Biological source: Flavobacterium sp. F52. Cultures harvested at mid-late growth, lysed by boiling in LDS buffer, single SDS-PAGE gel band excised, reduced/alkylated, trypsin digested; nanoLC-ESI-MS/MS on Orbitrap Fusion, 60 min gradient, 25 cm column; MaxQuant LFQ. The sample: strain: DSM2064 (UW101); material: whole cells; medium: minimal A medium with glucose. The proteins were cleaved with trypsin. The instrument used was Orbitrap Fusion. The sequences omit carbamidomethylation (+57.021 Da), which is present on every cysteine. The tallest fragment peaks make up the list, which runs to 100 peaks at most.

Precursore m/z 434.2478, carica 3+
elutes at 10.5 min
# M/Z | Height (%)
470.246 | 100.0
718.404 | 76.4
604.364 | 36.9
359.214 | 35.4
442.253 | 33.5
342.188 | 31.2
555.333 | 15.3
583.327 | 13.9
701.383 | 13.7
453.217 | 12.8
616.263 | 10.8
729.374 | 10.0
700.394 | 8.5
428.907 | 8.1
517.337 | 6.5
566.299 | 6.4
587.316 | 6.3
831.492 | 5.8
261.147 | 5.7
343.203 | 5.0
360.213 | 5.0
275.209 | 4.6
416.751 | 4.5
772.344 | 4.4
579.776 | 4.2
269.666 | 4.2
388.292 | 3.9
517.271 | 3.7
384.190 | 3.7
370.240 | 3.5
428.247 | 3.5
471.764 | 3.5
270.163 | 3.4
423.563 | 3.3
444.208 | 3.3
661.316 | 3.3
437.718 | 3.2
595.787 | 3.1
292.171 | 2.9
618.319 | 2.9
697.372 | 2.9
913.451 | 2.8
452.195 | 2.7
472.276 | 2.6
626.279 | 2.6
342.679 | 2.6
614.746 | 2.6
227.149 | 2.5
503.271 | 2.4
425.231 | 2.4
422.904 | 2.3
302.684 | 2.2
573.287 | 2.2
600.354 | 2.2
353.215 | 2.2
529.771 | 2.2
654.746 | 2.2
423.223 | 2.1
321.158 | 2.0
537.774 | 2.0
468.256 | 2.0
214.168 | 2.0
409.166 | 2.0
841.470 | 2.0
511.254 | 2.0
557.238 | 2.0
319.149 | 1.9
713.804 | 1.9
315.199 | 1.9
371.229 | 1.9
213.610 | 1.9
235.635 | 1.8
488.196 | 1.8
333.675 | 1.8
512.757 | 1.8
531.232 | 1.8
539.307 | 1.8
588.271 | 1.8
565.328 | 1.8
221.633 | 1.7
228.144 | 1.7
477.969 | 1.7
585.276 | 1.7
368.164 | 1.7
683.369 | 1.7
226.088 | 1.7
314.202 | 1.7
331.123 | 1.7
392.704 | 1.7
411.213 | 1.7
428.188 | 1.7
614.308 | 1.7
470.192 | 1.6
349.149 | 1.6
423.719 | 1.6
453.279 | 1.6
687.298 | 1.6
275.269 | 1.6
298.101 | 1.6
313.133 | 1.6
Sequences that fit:
1) RANQINSEIKK (prob. 0.99)
Elemental formula: C54H97N19O18
Theoretical neutral mass: 1299.7259 Da
Error: -3.3 ppm
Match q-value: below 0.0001
Labelled peaks:
470.246,b(4)
718.404,y(6)
604.364,y(5)
442.253,a(4)
342.188,b(3)
555.333,a(5)
583.327,b(5)
701.383,y(6)-NH3
453.217,b(4)-NH3
700.394,y(6)-H2O
517.337,y(4)
566.299,b(5)-NH3
831.492,y(7)
275.209,y(2)
388.292,y(3)
384.190,b(7)-NH3(2+)
428.247,prec-H2O(3+)
471.764,y(8)-NH3(2+)
444.208,internal-INSE
292.171,b(5)(2+)
697.372,b(6)
913.451,b(8)
302.684,y(5)(2+)
353.215,internal-EIK-H2O
371.229,internal-EIK
565.328,b(5)-H2O
228.144,b(2)
331.123,internal-NSE
392.704,b(7)(2+)